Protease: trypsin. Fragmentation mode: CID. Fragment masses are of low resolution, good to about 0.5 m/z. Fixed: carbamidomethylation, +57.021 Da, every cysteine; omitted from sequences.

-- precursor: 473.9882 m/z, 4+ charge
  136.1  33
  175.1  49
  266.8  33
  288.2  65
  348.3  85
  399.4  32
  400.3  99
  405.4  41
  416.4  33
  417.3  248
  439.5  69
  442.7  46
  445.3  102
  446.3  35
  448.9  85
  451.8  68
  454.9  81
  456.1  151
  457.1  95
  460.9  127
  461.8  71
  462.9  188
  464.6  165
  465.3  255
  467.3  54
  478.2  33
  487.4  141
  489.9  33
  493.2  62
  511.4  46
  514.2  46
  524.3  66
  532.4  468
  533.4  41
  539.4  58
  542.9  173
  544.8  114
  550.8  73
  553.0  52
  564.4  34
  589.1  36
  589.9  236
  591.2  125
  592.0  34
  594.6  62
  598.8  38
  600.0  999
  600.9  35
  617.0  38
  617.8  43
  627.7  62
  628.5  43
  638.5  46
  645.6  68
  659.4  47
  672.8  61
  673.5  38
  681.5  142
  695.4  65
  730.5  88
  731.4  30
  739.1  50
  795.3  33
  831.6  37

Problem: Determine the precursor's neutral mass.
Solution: A neutral mass of 1891.924 Da follows from (m/z − 1.00728) × 4.

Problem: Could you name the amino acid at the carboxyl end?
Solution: R, that is, arginine.

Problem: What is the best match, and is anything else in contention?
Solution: {"AIEKAKGGAEENYDELR": "99%"}

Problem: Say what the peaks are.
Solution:
y1 175.1
y2 288.2
y3 417.3
y4 532.4
y5 695.4
y5^2 348.3
b11^2 542.9
b12^2 600.0
b13^2 681.5
y4-H2O 514.2
b12^3 or y3-NH3 400.3
b13^3 or y12-H2O^3 454.9
immonium Y 136.1
y4 13C 533.4

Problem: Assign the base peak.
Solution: m/z 600.0, ion b12^2, the first 12 residues (AIEKAKGGAEEN), charge 2+.

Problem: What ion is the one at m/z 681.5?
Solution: The ion b13^2 accounts for m/z 681.5: the first 13 residues (AIEKAKGGAEENY), charge 2+.

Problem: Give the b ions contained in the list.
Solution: b11, b12 and b13.

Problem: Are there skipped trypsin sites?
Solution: Count: 2. Location: after K4 and K6.